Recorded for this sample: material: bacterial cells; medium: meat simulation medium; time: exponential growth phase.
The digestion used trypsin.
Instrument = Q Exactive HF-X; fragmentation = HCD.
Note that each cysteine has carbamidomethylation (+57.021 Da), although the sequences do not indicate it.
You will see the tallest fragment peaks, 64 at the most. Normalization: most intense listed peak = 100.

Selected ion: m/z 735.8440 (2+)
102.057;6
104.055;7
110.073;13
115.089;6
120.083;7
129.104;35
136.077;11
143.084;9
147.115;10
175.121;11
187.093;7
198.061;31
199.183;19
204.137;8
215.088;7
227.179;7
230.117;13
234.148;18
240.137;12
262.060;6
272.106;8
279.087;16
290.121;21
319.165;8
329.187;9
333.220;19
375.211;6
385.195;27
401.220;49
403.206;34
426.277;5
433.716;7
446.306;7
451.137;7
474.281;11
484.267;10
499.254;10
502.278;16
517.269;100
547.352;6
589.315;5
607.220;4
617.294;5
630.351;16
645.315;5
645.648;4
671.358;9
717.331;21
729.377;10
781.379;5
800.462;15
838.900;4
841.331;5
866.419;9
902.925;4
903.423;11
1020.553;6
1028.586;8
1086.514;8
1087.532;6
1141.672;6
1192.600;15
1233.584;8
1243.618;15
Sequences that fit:
* MM[Oxidation]GDGYAVIPTDGK - 70%
* M[Oxidation]MGDGYAVIPTDGK - 30%
Positional isomers that this scan does not fully resolve.
Taxon: Carnobacterium divergens; Neutral mass: 1469.673 Da
Ion assignments (best match):
mz,ion
104.055,Imm-M
129.104,y1-H2O
136.077,Imm-Y
147.115,y1
204.137,y2
215.088,b2-CH4SO
279.087,b2
319.165,y3
451.137,b4
499.254,y5-H2O
517.269,y5
630.351,y6
800.462,y8
841.331,b8
1020.553,y10
1192.600,y12